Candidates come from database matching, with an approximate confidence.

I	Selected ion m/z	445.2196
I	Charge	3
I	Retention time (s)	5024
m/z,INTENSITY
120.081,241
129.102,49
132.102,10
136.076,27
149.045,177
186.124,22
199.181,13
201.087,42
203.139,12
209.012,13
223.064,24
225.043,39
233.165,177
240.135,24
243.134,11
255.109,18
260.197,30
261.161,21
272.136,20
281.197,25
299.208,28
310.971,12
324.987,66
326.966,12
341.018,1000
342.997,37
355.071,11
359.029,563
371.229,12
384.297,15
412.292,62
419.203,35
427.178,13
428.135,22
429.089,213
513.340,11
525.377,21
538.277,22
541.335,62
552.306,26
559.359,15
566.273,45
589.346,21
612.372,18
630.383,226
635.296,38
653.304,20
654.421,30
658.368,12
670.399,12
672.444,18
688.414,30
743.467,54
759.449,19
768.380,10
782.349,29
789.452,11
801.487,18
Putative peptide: DRFFSEYEKL, 90%
Modifications: none
Formula: C62H88N14O19
Monoisotopic mass: 1332.6350 Da
Precursor mass error: +1.5 ppm
Intensity explained: 15%
From protein: Calcium-binding protein 39 (CAB39, Q9Y376)
Protein positions: 208-217
Observed mass: 1332.637 Da
Peak annotations: y1 = 132.102, y2 = 260.197, y4 = 552.306, y6 = 768.380, b2 = 272.136, b3 = 419.203, b4 = 566.273, b5 = 653.304, b6 = 782.349, y3-H2O = 371.229, b2-NH3 = 255.109, b5-H2O = 635.296, a4 = 538.277, imm. F = 120.081, imm. Y = 136.076

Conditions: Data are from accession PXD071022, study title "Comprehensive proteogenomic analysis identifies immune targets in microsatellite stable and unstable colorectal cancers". Derived from Homo sapiens. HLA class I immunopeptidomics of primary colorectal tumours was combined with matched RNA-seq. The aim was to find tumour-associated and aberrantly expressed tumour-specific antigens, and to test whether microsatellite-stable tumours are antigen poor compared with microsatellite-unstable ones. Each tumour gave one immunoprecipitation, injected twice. The workflow contained no protease digestion step. The peptides were measured on Orbitrap Ascend.